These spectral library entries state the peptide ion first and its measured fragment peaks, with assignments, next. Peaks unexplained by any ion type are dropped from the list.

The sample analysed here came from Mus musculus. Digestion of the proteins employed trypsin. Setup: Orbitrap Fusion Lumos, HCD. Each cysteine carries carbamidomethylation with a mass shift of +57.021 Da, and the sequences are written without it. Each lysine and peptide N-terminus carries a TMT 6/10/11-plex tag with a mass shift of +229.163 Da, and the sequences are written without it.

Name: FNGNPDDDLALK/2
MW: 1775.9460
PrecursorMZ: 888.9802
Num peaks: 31
213.087 8 int. PD
230.170 100 whole tag
328.114 7 int. PDD
349.243 20 a1
376.275 40 y1
377.238 19 b1
443.141 17 int. PDDD
463.287 5 a2
489.360 24 y2
491.281 19 b2
520.308 5 a3
548.303 17 b3
560.397 23 y3
634.350 25 a4
645.319 6 b4-NH3
662.345 40 b4
673.481 26 y4
759.399 3 b5
788.506 21 y5
874.422 12 b6
880.470 7 parent-NH3++
903.536 8 y6
989.453 9 b7
1087.450 11 b8-NH3
1104.478 38 b8
1115.613 18 y8
1217.563 8 b9
1286.676 4 y10
1288.605 8 b10
1400.723 5 y11
1401.685 6 b11
Reliability: confident

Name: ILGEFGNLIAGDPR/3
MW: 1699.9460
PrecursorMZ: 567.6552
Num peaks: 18
120.081 12 imm. F
175.119 26 y1
230.170 25 whole tag
255.145 7 y2-NH3
272.171 100 y2
315.260 5 a1
343.254 13 b1
456.338 12 b2
513.360 8 b3
515.256 7 y5
614.406 5 a4
628.341 8 y6
642.402 33 b4
761.475 4 a5
789.470 9 b5
846.492 12 b6
932.535 6 a7
960.533 24 b7
Reliability: confident